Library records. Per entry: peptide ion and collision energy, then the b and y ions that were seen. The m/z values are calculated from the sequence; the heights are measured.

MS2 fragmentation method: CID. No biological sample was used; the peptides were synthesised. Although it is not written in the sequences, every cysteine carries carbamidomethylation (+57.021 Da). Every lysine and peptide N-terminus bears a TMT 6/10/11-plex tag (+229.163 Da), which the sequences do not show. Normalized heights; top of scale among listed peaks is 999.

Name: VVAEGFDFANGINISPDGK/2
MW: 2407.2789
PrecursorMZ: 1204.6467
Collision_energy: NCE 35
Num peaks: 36
376.276 40 y1
428.307 120 b2
433.297 639 y2
499.344 170 b3
548.324 40 y3
628.387 280 b4
645.377 490 y4
685.408 90 b5
731.399 40 y12 2+
732.409 619 y5
832.477 140 b6
845.493 180 y6
947.504 999 b7
959.536 549 y7
990.997 10 y17 2+
1040.531 10 y18 2+
1072.620 60 y8
1094.572 300 b8
1129.641 360 y9
1165.609 300 b9
1243.684 230 y10
1279.652 210 b10
1314.721 260 y11
1336.673 150 b11
1449.758 470 b12
1461.790 669 y12
1563.800 310 b13
1576.817 120 y13
1676.885 649 b14
1723.885 50 y14
1763.917 370 b15
1780.907 280 y15
1860.969 20 b16
1909.949 60 y16
1975.996 410 b17
1980.986 110 y17

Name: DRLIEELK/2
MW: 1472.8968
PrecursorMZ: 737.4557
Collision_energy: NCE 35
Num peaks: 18
345.197 100 b1
376.276 250 y1
428.758 10 b5 2+
489.360 390 y2
493.279 20 b6 2+
501.298 110 b2
549.821 20 b7 2+
565.361 999 y7 2+
614.382 60 b3
618.402 410 y3
727.466 130 b4
747.445 90 y4
856.509 390 b5
860.529 110 y5
973.613 280 y6
985.552 340 b6
1098.636 170 b7
1129.714 120 y7

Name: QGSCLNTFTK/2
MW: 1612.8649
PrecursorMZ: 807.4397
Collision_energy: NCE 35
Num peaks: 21
358.229 240 b1
376.276 390 y1
415.250 100 b2
476.787 10 y6 2+
477.323 280 y2
502.282 120 b3
600.318 10 y8 2+
624.392 300 y3
628.829 20 y9 2+
662.313 230 b4
725.440 280 y4
775.397 999 b5
839.482 380 y5
889.440 320 b6
952.567 220 y6
990.488 190 b7
1112.597 210 y7
1137.556 240 b8
1199.629 130 y8
1238.604 240 b9
1256.651 619 y9

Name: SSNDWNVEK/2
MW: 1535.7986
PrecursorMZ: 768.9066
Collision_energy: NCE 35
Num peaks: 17
317.202 40 b1
359.718 10 y4 2+
376.276 260 y1
404.234 30 b2
505.318 180 y2
518.277 60 b3
604.387 120 y3
633.304 999 b4
718.430 130 y4
819.383 80 b5
904.509 829 y5
933.426 150 b6
1019.536 60 y6
1032.495 150 b7
1133.579 60 y7
1161.537 220 b8
1220.611 80 y8

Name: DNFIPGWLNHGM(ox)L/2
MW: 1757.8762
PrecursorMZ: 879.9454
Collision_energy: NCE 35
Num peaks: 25
345.197 50 b1
443.716 30 y7 2+
459.240 40 b2
472.226 110 y8 2+
473.218 150 y4
577.295 20 y10 2+
587.261 120 y5
606.308 220 b3
650.829 480 y11 2+
700.345 90 y6
707.850 40 y12 2+
712.370 180 b10 2+
719.393 999 b4
740.880 210 b11 2+
814.398 599 b12 2+
816.445 140 b5
886.424 20 y7
943.445 30 y8
1040.498 569 y9
1059.546 110 b7
1153.582 30 y10
1172.630 160 b8
1286.673 150 b9
1414.694 20 y12
1423.732 20 b10

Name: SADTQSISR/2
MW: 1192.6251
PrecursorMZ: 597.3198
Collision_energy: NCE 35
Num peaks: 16
175.119 20 y1
262.151 999 y2
317.202 60 b1
375.235 20 y3
388.239 40 b2
462.267 20 y4
503.266 829 b3
590.326 40 y5
604.314 10 b4
691.373 789 y6
732.373 60 b5
806.400 50 y7
819.405 90 b6
877.437 110 y8
932.489 80 b7
1019.521 90 b8

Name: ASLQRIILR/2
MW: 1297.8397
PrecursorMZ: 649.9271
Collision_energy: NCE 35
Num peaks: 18
301.207 67 b1
388.239 67 b2
393.245 100 b5 2+
401.287 33 y3
449.787 67 b6 2+
499.827 33 y8 2+
501.323 67 b3
506.329 166 b7 2+
514.371 133 y4
562.871 366 b8 2+
629.382 999 b4
670.472 33 y5
785.483 100 b5
798.531 33 y6
898.567 33 b6
998.647 67 y8
1011.651 67 b7
1124.735 599 b8

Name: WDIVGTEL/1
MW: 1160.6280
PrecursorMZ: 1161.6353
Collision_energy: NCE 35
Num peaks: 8
416.250 20 b1
531.276 190 b2
631.366 30 y6
644.361 120 b3
743.429 509 b4
800.450 220 b5
901.498 280 b6
1030.541 999 b7

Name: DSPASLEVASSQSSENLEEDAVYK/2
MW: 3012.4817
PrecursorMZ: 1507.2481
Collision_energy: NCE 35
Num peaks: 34
432.229 40 b2
529.282 30 b3
539.339 420 y2
600.319 120 b4
638.407 120 y3
687.351 370 b5
709.445 969 y4
800.435 340 b6
806.899 70 y12 2+
824.472 320 y5
929.478 699 b7
953.514 200 y6
1028.546 999 b8
1082.557 210 y7
1099.583 859 b9
1186.615 330 b10
1195.641 230 y8
1207.592 20 y20 2+
1273.647 80 b11
1291.637 80 y22 2+
1309.684 430 y9
1401.706 140 b12
1438.726 80 y10
1488.738 190 b13
1525.758 140 y11
1575.770 70 b14
1612.790 370 y12
1704.812 220 b15
1740.849 120 y13
1818.855 100 b16
1827.881 230 y14
1914.913 539 y15
1931.940 100 b17
1985.950 450 y16

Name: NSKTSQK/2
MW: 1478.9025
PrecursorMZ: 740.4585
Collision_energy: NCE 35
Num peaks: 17
344.213 240 b1
376.276 999 y1
431.245 140 b2
445.279 60 b4 2+
488.795 180 b5 2+
504.334 300 y2
525.340 210 y5 2+
552.824 150 b6 2+
568.856 789 y6 2+
591.366 689 y3
692.414 899 y4
788.503 470 b3
889.551 340 b4
976.583 240 b5
1049.672 270 y5
1104.641 619 b6
1136.704 350 y6

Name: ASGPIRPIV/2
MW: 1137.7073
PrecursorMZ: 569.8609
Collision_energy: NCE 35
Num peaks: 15
231.170 30 y2
301.207 130 b1
328.223 150 y3
388.239 90 b2
406.253 999 b6 2+
445.261 200 b3
454.779 60 b7 2+
484.324 50 y4
511.321 500 b8 2+
542.314 90 b4
655.398 230 b5
694.461 80 y6
751.482 140 y7
811.499 100 b6
838.515 290 y8

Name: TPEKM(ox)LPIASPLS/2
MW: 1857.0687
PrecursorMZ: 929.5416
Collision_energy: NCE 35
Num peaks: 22
316.187 50 y3
331.218 50 b1
403.219 30 y4
557.313 50 b3
587.849 101 b6 2+
636.375 40 b7 2+
684.393 161 y7
692.917 293 b8 2+
728.436 373 b9 2+
764.436 81 y12 2+
771.952 999 b10 2+
797.477 61 y8
820.478 50 b11 2+
877.020 575 b12 2+
914.571 50 b4
1061.607 40 b5
1174.691 222 b6
1301.770 40 y10
1384.827 61 b8
1455.865 91 b9
1527.865 121 y12
1542.897 121 b10